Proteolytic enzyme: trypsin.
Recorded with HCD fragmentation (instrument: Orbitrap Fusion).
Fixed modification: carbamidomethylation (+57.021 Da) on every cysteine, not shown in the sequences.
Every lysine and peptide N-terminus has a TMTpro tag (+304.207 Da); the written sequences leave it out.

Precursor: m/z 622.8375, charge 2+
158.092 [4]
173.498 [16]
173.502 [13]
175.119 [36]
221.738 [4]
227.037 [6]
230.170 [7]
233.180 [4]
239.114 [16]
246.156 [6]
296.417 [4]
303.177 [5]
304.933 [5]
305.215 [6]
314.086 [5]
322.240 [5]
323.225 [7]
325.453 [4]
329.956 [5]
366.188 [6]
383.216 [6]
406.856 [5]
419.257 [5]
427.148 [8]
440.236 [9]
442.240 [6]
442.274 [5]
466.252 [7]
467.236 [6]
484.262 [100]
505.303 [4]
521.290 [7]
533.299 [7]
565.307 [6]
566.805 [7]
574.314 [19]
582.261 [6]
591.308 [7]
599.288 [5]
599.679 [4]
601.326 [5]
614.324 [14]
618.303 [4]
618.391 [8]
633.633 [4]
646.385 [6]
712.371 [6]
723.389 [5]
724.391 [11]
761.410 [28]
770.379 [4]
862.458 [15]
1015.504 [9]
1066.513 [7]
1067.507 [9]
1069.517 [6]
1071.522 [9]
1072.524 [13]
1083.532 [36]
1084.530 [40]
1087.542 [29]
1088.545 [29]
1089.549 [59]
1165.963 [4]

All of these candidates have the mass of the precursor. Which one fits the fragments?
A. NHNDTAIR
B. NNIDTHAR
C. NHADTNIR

Choose B, NNIDTHAR. Count of matched b and y ions: 2 for A, 11 for B and 2 for C.

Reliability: 0.99
Assignments:
158.092,y1-NH3
175.119,y1
246.156,y2
305.215,tag ion
366.188,y3-NH3
383.216,y3
419.257,b1
466.252,y4-H2O
467.236,y4-NH3
484.262,y4
505.303,a2
533.299,b2
582.261,y5-NH3
599.288,y5
614.324,parent-NH3++
618.391,a3
646.385,b3
712.371,y6
761.410,b4
862.458,b5